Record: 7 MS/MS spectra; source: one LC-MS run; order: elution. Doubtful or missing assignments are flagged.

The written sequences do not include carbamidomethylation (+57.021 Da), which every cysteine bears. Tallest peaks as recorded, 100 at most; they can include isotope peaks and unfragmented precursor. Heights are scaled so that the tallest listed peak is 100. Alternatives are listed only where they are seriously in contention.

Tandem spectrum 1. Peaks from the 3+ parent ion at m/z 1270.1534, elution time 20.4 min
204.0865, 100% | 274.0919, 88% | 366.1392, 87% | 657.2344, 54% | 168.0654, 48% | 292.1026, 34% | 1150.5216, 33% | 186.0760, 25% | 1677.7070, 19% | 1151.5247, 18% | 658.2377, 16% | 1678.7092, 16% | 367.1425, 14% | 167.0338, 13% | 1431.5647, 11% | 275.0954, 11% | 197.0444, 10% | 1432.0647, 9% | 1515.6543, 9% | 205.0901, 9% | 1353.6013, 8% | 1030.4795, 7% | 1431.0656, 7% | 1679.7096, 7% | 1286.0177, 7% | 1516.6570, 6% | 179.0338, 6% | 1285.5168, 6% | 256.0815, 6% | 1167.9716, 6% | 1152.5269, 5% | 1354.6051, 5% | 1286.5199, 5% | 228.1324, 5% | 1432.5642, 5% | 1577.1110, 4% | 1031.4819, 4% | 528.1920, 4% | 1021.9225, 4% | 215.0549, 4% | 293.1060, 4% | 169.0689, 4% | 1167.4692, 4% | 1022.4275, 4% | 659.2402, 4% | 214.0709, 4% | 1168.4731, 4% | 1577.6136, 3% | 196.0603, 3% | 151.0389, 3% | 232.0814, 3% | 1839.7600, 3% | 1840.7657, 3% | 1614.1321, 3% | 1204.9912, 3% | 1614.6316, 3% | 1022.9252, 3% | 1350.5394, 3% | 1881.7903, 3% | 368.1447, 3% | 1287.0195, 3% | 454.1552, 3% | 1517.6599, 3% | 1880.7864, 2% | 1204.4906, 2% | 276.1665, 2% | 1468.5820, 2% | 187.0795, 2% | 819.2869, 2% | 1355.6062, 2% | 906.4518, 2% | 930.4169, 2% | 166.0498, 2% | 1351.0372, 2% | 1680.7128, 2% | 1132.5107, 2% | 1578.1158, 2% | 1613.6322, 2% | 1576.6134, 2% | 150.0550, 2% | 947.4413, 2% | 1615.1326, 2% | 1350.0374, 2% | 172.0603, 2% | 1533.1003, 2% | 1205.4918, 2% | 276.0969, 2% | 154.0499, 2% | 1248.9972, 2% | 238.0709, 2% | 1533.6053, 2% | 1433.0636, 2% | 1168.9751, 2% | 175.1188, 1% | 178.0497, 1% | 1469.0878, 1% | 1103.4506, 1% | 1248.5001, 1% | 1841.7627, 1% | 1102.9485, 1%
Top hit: EDALN[Glycan:HexNAc5Hex6NeuAc3]ETR
Est. probability: 90%
Matched intensity: 75%
Peaks accounted for:
* 175.1188 = y1
* 276.1665 = y2
* 168.0654 = oxonium HexNAc-2H2O
* 186.0760 = oxonium HexNAc-H2O
* 204.0865 = oxonium HexNAc
* 274.0919 = oxonium NeuAc-H2O
* 292.1026 = oxonium NeuAc
* 366.1392 = oxonium HexHexNAc
* 528.1920 = oxonium Hex2HexNAc
* 657.2344 = oxonium HexHexNAcNeuAc
* 947.4413 = Y0
* 1150.5216 = Y1
* 1353.6013 = Y2
* 1515.6543 = Y3
* 1677.7070 = Y4
* 1839.7600 = Y5
* 228.1324 = int LN
* 169.0689 = oxonium HexNAc-2H2O isotope
* 187.0795 = oxonium HexNAc-H2O isotope
* 205.0901 = oxonium HexNAc isotope
* 275.0954 = oxonium NeuAc-H2O isotope
* 276.0969 = oxonium NeuAc-H2O 2nd isotope
* 293.1060 = oxonium NeuAc isotope
* 367.1425 = oxonium HexHexNAc isotope
* 368.1447 = oxonium HexHexNAc 2nd isotope
* 658.2377 = oxonium HexHexNAcNeuAc isotope
* 659.2402 = oxonium HexHexNAcNeuAc 2nd isotope
* 1151.5247 = Y1 isotope
* 1152.5269 = Y1 2nd isotope
* 1354.6051 = Y2 isotope
* 1355.6062 = Y2 2nd isotope
* 1516.6570 = Y3 isotope
* 1517.6599 = Y3 2nd isotope
* 1678.7092 = Y4 isotope
* 1679.7096 = Y4 2nd isotope
* 1680.7128 = Y4 3rd isotope
* 1840.7657 = Y5 isotope
* 1841.7627 = Y5 2nd isotope

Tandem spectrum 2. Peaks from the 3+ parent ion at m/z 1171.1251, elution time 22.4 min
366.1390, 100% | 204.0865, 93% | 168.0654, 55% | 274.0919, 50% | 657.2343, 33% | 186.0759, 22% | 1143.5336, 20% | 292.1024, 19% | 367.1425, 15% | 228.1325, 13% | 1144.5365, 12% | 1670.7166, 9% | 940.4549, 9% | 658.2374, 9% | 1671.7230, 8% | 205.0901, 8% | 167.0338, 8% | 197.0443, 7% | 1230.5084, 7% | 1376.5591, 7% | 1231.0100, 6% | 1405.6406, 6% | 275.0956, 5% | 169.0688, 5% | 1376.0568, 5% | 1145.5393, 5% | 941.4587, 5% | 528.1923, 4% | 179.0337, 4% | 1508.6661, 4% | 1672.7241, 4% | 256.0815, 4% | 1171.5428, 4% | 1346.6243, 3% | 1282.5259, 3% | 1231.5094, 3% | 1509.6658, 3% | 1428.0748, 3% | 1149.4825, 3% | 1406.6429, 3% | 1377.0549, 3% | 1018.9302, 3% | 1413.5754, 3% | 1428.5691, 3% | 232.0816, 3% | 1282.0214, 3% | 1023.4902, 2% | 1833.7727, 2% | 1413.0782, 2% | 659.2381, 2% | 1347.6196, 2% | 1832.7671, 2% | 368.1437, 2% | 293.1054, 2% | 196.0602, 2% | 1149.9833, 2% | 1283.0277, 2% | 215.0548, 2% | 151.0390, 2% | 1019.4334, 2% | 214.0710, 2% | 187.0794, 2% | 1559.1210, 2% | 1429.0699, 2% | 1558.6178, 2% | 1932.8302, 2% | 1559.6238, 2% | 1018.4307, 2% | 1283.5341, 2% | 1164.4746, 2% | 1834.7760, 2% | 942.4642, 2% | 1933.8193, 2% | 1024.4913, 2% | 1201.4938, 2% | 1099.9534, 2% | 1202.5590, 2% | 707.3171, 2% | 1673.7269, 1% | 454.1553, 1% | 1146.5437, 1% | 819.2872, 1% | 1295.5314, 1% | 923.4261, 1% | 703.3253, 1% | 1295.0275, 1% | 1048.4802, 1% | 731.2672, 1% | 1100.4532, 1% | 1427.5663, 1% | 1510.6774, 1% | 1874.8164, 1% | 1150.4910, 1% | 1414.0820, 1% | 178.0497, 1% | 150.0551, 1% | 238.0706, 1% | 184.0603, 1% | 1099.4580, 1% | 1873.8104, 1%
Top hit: unknown

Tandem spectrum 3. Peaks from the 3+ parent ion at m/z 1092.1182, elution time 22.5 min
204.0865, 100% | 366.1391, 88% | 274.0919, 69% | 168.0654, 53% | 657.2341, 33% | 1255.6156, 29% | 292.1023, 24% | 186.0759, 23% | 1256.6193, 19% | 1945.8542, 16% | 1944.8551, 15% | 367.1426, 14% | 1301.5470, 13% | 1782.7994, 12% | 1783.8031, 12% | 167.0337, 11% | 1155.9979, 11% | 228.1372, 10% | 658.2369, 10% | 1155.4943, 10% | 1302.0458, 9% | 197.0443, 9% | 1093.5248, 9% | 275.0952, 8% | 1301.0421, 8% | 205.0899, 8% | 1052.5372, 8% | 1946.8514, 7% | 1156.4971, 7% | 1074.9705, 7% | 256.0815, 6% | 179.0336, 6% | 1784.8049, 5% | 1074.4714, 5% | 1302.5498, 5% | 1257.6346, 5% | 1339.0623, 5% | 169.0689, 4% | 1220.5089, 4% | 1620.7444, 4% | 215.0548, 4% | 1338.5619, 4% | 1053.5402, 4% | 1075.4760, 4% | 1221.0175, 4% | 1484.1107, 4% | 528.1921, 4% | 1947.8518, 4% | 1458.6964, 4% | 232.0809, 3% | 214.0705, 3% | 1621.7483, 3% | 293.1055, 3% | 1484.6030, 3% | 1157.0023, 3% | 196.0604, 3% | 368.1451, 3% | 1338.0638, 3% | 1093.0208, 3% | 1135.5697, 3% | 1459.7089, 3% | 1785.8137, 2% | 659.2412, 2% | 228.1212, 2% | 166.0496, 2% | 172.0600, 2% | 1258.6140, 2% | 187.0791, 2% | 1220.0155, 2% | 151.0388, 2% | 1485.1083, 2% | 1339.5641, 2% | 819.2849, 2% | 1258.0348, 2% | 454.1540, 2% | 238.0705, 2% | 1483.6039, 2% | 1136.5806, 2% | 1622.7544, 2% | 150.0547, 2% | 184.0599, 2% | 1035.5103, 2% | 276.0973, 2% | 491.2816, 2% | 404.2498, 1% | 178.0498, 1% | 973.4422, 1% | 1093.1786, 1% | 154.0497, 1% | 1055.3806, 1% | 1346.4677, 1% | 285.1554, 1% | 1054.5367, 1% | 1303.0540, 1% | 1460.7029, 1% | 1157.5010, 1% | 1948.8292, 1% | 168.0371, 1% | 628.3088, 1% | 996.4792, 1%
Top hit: GINYNSSVAK plus an N-glycan near 2222 Da; its composition is open
Est. probability: 90%
Peaks accounted for:
* 404.2498 = y4
* 491.2816 = y5
* 285.1554 = b3
* 168.0654 = oxonium HexNAc-2H2O
* 186.0759 = oxonium HexNAc-H2O
* 204.0865 = oxonium HexNAc
* 274.0919 = oxonium NeuAc-H2O
* 292.1023 = oxonium NeuAc
* 366.1391 = oxonium HexHexNAc
* 528.1921 = oxonium Hex2HexNAc
* 628.3088 = Y1^2
* 657.2341 = oxonium HexHexNAcNeuAc
* 1052.5372 = Y0
* 1255.6156 = Y1
* 1458.6964 = Y2
* 1620.7444 = Y3
* 1782.7994 = Y4
* 1944.8551 = Y5
* 169.0689 = oxonium HexNAc-2H2O isotope
* 187.0791 = oxonium HexNAc-H2O isotope
* 205.0899 = oxonium HexNAc isotope
* 275.0952 = oxonium NeuAc-H2O isotope
* 276.0973 = oxonium NeuAc-H2O 2nd isotope
* 293.1055 = oxonium NeuAc isotope
* 367.1426 = oxonium HexHexNAc isotope
* 368.1451 = oxonium HexHexNAc 2nd isotope
* 658.2369 = oxonium HexHexNAcNeuAc isotope
* 659.2412 = oxonium HexHexNAcNeuAc 2nd isotope
* 1053.5402 = Y0 isotope
* 1054.5367 = Y0 2nd isotope
* 1256.6193 = Y1 isotope
* 1459.7089 = Y2 isotope
* 1460.7029 = Y2 2nd isotope
* 1621.7483 = Y3 isotope
* 1622.7544 = Y3 2nd isotope
* 1783.8031 = Y4 isotope
* 1784.8049 = Y4 2nd isotope
* 1785.8137 = Y4 3rd isotope
* 1945.8542 = Y5 isotope
* 1946.8514 = Y5 2nd isotope
* 1947.8518 = Y5 3rd isotope

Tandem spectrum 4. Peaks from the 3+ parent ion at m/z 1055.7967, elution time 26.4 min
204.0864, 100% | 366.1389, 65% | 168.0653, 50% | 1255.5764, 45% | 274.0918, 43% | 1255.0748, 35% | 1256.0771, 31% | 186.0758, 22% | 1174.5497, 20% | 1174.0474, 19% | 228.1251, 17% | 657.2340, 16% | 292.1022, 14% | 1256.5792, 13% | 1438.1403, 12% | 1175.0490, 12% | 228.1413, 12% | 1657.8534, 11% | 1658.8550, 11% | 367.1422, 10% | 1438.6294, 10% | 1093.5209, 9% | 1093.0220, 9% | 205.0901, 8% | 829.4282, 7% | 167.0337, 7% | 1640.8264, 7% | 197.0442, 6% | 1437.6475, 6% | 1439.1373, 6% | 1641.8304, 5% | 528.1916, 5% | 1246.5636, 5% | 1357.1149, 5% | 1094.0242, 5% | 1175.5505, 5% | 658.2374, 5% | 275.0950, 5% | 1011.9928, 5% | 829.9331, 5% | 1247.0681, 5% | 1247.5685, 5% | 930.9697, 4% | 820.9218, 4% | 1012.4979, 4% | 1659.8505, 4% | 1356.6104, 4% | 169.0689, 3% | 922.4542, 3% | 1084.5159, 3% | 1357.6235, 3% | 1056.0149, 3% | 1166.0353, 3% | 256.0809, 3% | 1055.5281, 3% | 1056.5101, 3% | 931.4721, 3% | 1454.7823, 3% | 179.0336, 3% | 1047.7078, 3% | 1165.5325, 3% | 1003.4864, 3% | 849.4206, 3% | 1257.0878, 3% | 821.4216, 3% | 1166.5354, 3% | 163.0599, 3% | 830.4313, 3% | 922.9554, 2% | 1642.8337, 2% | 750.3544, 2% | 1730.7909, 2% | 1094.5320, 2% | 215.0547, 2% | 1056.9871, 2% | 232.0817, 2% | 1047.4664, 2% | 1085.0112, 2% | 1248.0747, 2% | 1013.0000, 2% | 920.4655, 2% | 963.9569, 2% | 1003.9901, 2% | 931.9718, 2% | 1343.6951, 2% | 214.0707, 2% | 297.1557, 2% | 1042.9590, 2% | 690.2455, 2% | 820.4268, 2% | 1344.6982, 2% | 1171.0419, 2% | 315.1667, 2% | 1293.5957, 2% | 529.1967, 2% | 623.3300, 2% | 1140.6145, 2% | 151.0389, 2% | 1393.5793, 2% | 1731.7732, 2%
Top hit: QSVPAHFVALN[Glycan:HexNAc3Hex5NeuAc1]GSK
Est. probability: 90%
Matched intensity: 61%
Peaks accounted for:
* 1140.6145 = y11
* 315.1667 = b3
* 297.1557 = b3-H2O
* 750.3544 = b7-NH3
* 849.4206 = b8-NH3
* 920.4655 = b9-NH3
* 168.0653 = oxonium HexNAc-2H2O
* 186.0758 = oxonium HexNAc-H2O
* 204.0864 = oxonium HexNAc
* 274.0918 = oxonium NeuAc-H2O
* 292.1022 = oxonium NeuAc
* 366.1389 = oxonium HexHexNAc
* 528.1916 = oxonium Hex2HexNAc
* 657.2340 = oxonium HexHexNAcNeuAc
* 829.4282 = Y1^2
* 930.9697 = Y2^2
* 1011.9928 = Y3^2
* 1093.0220 = Y4^2
* 1174.0474 = Y5^2
* 1454.7823 = Y0
* 1657.8534 = Y1
* 623.3300 = int PAHFVA
* 169.0689 = oxonium HexNAc-2H2O isotope
* 205.0901 = oxonium HexNAc isotope
* 275.0950 = oxonium NeuAc-H2O isotope
* 367.1422 = oxonium HexHexNAc isotope
* 529.1967 = oxonium Hex2HexNAc isotope
* 658.2374 = oxonium HexHexNAcNeuAc isotope
* 829.9331 = Y1^2 isotope
* 830.4313 = Y1^2 2nd isotope
* 931.4721 = Y2^2 isotope
* 931.9718 = Y2^2 2nd isotope
* 1012.4979 = Y3^2 isotope
* 1013.0000 = Y3^2 2nd isotope
* 1093.5209 = Y4^2 isotope
* 1094.0242 = Y4^2 2nd isotope
* 1094.5320 = Y4^2 3rd isotope
* 1174.5497 = Y5^2 isotope
* 1175.0490 = Y5^2 2nd isotope
* 1175.5505 = Y5^2 3rd isotope
* 1658.8550 = Y1 isotope
* 1659.8505 = Y1 2nd isotope

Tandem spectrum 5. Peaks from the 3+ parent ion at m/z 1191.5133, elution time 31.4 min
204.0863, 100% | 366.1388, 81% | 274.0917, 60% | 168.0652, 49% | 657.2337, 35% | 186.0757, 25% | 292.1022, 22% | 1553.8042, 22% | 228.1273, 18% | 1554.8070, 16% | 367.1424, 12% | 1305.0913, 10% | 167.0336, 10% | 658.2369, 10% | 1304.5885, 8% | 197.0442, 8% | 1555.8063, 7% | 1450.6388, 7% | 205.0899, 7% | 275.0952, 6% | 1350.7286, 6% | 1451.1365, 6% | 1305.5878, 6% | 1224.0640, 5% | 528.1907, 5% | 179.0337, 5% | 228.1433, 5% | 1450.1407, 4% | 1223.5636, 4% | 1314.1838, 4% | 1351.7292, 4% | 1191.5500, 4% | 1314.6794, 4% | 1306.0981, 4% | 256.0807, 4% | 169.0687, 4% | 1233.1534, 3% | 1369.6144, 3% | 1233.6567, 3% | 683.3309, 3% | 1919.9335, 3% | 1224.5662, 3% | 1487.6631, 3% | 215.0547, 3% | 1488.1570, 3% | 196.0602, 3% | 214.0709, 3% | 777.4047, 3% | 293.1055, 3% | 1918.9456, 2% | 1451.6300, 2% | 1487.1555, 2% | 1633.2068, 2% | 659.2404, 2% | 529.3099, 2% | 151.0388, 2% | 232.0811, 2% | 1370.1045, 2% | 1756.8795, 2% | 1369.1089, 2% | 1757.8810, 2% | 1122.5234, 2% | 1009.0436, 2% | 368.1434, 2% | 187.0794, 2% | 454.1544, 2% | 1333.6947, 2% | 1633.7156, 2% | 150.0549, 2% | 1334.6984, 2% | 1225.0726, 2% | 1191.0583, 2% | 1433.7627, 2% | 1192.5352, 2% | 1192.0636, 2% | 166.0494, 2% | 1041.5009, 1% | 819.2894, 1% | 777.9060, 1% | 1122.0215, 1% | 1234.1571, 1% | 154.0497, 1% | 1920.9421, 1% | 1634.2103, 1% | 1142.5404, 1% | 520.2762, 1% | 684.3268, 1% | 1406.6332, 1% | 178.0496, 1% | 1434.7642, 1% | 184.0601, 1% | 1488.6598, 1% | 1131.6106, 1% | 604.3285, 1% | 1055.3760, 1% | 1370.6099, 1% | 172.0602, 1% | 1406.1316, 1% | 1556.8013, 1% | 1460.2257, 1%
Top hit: unassigned

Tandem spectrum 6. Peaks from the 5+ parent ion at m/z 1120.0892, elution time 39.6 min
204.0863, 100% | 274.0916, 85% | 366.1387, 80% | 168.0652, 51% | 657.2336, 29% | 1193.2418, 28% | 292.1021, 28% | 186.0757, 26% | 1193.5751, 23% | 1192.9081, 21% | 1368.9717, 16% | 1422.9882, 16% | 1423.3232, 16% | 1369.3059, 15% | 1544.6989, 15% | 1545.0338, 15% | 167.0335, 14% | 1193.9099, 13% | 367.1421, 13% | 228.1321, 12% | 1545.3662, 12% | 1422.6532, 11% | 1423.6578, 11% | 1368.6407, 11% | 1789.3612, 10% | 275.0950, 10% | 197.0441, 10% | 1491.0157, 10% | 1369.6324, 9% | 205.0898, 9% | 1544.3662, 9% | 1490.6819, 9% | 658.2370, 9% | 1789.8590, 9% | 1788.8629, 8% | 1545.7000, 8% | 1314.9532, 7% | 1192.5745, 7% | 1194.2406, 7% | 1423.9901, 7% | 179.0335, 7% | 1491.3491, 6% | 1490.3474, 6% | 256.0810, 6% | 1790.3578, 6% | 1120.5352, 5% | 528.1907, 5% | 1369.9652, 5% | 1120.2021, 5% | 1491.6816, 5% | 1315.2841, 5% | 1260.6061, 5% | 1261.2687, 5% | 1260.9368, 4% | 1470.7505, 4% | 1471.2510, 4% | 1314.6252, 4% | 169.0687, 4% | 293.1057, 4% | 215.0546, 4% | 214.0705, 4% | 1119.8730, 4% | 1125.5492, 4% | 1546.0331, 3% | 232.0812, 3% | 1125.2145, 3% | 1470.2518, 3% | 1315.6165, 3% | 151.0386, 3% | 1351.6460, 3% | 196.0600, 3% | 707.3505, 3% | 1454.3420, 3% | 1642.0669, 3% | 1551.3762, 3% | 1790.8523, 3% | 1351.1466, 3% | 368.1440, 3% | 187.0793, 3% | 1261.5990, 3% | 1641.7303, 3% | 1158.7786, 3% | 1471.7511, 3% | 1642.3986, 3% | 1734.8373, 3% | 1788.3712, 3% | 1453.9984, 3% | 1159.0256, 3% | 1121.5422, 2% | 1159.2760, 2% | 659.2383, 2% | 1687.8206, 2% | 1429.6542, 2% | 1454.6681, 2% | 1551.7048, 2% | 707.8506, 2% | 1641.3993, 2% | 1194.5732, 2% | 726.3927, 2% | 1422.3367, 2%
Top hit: FSLLGHASISCTVENETIGVWRPSPPTCEK carrying about 2223 Da of N-glycan of unsettled composition, taking the precursor as the M+1 isotope peak
Est. probability: 90%
Peaks accounted for:
* 707.3505 = y12^2
* 726.3927 = b7
* 168.0652 = oxonium HexNAc-2H2O
* 186.0757 = oxonium HexNAc-H2O
* 204.0863 = oxonium HexNAc
* 366.1387 = oxonium HexHexNAc
* 528.1907 = oxonium Hex2HexNAc
* 1192.5745 = Y1^3
* 1788.3712 = Y1^2
* 169.0687 = oxonium HexNAc-2H2O isotope
* 187.0793 = oxonium HexNAc-H2O isotope
* 205.0898 = oxonium HexNAc isotope
* 367.1421 = oxonium HexHexNAc isotope
* 368.1440 = oxonium HexHexNAc 2nd isotope
* 707.8506 = y12^2 isotope
* 1192.9081 = Y1^3 isotope
* 1193.2418 = Y1^3 2nd isotope
* 1193.5751 = Y1^3 3rd isotope
* 1788.8629 = Y1^2 isotope
* 1789.3612 = Y1^2 2nd isotope
* 1789.8590 = Y1^2 3rd isotope

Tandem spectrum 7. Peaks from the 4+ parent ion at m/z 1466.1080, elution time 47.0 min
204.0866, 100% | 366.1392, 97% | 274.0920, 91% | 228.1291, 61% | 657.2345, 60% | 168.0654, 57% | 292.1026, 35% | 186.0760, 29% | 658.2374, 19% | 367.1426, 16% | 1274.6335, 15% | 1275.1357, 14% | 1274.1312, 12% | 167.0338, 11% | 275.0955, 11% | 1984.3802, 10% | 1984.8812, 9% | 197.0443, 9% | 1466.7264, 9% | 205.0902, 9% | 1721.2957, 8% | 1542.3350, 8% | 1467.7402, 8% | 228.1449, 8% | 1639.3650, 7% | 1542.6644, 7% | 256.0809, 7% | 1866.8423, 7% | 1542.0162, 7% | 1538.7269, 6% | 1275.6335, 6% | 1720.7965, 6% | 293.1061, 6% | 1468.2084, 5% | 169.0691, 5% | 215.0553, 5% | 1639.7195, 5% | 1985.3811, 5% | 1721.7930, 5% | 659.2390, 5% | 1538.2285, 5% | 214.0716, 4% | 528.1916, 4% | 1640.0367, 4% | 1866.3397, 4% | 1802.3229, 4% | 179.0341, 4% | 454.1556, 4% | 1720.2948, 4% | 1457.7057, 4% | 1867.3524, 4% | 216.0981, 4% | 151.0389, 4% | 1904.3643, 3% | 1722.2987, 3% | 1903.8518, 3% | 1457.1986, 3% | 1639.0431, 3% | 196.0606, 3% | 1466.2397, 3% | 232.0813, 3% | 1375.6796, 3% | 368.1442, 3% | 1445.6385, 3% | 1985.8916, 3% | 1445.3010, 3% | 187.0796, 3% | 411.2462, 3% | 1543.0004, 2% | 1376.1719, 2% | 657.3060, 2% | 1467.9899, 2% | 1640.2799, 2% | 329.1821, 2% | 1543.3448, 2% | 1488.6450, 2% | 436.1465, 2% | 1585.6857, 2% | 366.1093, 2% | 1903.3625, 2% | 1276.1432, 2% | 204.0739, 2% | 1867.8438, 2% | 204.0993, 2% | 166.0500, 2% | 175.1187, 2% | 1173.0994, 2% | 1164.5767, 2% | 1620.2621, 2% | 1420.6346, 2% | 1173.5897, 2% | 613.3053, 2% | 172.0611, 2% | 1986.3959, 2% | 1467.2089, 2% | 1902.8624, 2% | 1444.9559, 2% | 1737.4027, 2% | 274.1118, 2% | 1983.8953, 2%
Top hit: SQILEGLGFN[Glycan:HexNAc6Hex7NeuAc4]LTELSESDVHR
Est. probability: 90%
Matched intensity: 64%
Peaks accounted for:
* 175.1187 = y1
* 411.2462 = y3
* 613.3053 = y5
* 216.0981 = b2
* 329.1821 = b3
* 168.0654 = oxonium HexNAc-2H2O
* 186.0760 = oxonium HexNAc-H2O
* 204.0866 = oxonium HexNAc
* 274.0920 = oxonium NeuAc-H2O
* 292.1026 = oxonium NeuAc
* 366.1392 = oxonium HexHexNAc
* 528.1916 = oxonium Hex2HexNAc
* 657.2345 = oxonium HexHexNAcNeuAc
* 1274.1312 = Y1^2
* 1375.6796 = Y2^2
* 169.0691 = oxonium HexNAc-2H2O isotope
* 187.0796 = oxonium HexNAc-H2O isotope
* 205.0902 = oxonium HexNAc isotope
* 275.0955 = oxonium NeuAc-H2O isotope
* 293.1061 = oxonium NeuAc isotope
* 367.1426 = oxonium HexHexNAc isotope
* 368.1442 = oxonium HexHexNAc 2nd isotope
* 658.2374 = oxonium HexHexNAcNeuAc isotope
* 659.2390 = oxonium HexHexNAcNeuAc 2nd isotope
* 1274.6335 = Y1^2 isotope
* 1275.1357 = Y1^2 2nd isotope
* 1275.6335 = Y1^2 3rd isotope
* 1376.1719 = Y2^2 isotope

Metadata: Tissue samples come in paired C and N pieces from nine donors (G2–G10), possibly cancer and adjacent normal tissue. Plasma and RB samples were processed in triplicate with additional pretreatment variants (SMSC, RPR). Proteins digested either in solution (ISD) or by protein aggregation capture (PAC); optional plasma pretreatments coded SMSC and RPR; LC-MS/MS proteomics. Proteolysis was carried out with trypsin. Fragmentation used: HCD.